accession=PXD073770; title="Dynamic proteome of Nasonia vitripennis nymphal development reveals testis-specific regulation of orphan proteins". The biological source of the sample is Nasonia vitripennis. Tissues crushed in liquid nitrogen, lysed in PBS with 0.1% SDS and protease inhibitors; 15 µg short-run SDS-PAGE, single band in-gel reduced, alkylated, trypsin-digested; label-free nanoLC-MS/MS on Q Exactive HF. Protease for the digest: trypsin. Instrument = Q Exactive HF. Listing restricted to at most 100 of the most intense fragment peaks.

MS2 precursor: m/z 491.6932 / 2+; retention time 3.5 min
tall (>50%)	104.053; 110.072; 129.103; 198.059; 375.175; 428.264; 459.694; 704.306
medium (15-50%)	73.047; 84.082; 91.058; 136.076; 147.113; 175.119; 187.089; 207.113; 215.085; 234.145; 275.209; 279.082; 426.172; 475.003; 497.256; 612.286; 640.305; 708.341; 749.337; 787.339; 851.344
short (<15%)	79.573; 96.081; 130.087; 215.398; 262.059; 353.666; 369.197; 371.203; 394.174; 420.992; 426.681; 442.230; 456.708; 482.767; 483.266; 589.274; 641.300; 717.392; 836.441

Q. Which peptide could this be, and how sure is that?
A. MM[Oxidation]DAM[Oxidation]HSK 0.99

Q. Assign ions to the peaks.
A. 104.05 immonium M, 129.10 y1-H2O+, 704.31 y6+, 110.07 immonium H, 459.69 precursor-CH4SO++, 84.08 immonium K-NH3, 147.11 y1+, 640.31 y6-CH4SO+, 426.17 y7++, 215.09 b2-CH4SO+, 234.15 y2+, 787.34 y7-CH4SO+, 851.34 y7+, 279.08 b2+, 371.20 y3+, 394.17 y7-CH4SO++, 130.09 y1-NH3+, 589.27 y5+